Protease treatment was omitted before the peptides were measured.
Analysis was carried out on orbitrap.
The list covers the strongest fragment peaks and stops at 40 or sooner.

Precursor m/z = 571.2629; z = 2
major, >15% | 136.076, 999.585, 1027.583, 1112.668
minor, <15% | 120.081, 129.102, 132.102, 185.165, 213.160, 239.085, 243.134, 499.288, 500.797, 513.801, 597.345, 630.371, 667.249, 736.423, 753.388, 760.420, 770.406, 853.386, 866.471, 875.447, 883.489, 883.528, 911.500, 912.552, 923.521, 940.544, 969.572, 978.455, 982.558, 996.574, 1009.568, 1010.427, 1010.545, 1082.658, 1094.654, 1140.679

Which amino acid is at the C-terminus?
L/I, that is, leucine or isoleucine.

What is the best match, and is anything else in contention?
* YCDERITEL (0.99)

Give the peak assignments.
y1 +L: 132.102
y6: 760.420
y7 +D: 875.447
y8 +C: 978.455
b5: 667.249
b8 +ITE: 1010.427
y2-H2O: 243.134
a2: 239.085
imm. Y: 136.076

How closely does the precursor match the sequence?
The calculated m/z equals 571.2633; accordingly, the error equals -0.8 ppm.

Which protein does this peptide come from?
Hypoxia-inducible factor 1-alpha (HIF1A, Q16665), residues 254 to 262.